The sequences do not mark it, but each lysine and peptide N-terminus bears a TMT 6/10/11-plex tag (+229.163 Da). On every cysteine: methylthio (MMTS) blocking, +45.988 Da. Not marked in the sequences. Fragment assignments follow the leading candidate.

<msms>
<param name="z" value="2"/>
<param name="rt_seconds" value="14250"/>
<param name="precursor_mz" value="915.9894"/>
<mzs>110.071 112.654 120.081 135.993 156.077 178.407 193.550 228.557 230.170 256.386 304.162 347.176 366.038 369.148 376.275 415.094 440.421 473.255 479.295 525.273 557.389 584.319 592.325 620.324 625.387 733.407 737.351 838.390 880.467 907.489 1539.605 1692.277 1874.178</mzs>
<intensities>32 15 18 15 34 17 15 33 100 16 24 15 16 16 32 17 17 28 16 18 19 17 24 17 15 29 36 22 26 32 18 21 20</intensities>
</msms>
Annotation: 120.081 (imm. F), 230.170 (cleaved tag), 376.275 (y1+), 473.255 (b2+), 525.273 (y2+), 592.325 (a3+), 620.324 (b3+), 733.407 (b4+), 737.351 (y4+)
Rank 1: ENFLFLTPDCK
Posterior probability: 90%
Molecular formula: C78[13C]8H133N15[15N]2O22S2
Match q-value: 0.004

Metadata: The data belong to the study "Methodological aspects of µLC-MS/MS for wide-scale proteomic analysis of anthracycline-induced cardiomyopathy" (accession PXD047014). Origin (species): Oryctolagus cuniculus. Digest: trypsin. Fragment spectra were generated by HCD and measured on Q Exactive.